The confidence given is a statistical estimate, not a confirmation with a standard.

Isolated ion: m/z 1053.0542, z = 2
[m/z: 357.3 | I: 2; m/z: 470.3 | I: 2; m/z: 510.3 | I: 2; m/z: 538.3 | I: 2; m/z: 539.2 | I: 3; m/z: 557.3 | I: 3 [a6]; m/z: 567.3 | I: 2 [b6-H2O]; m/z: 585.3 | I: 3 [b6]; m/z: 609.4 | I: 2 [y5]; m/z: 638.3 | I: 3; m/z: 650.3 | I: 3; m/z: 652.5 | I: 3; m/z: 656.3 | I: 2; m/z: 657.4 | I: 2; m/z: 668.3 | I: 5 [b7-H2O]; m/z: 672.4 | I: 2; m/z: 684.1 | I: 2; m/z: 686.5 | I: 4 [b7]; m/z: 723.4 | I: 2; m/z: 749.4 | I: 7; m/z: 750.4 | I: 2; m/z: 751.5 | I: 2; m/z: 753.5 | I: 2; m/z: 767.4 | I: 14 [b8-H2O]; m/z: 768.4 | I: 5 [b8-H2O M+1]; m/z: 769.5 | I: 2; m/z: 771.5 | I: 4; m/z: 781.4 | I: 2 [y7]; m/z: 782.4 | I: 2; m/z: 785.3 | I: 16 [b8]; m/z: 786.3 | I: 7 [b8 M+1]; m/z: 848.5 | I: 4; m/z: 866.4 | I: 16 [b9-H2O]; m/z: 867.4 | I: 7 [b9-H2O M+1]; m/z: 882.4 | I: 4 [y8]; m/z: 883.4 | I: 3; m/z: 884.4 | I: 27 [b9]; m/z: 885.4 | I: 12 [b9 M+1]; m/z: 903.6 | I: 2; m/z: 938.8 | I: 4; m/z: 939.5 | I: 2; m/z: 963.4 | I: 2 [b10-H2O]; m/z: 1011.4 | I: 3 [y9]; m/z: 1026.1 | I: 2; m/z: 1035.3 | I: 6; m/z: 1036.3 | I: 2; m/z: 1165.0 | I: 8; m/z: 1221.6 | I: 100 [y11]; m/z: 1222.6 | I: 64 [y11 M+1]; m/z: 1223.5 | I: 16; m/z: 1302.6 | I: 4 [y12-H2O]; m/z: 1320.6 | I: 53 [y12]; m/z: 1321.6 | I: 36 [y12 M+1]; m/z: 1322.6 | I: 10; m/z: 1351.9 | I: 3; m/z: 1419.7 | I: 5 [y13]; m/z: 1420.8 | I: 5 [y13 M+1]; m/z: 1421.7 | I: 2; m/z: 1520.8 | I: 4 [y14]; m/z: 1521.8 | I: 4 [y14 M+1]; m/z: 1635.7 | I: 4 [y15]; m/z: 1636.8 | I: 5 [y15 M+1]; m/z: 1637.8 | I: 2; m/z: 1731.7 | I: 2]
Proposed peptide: EVAGLDTVVPLETTAAYDIK
How sure: near certain, 98%
PTMs: none
Formula: C94H153N21O33
Mass error: -0.1 ppm
Matched intensity: 78%
Backbone bonds with an ion: 9 of 19
Observed mass: 2104.094 Da
Residues whose order the peaks leave open: E1-L5, P10-L11, T14-A15, A16-K20

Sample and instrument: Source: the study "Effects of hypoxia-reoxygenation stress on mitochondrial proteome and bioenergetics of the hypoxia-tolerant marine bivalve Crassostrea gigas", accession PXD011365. Organism of origin: Magallana gigas. Sample conditions: material: gill mitochondria; extract: phosphoprotein-enriched mitochondrial proteins. The digest was prepared with trypsin. MS2 resolution: low (0.5 m/z tolerance).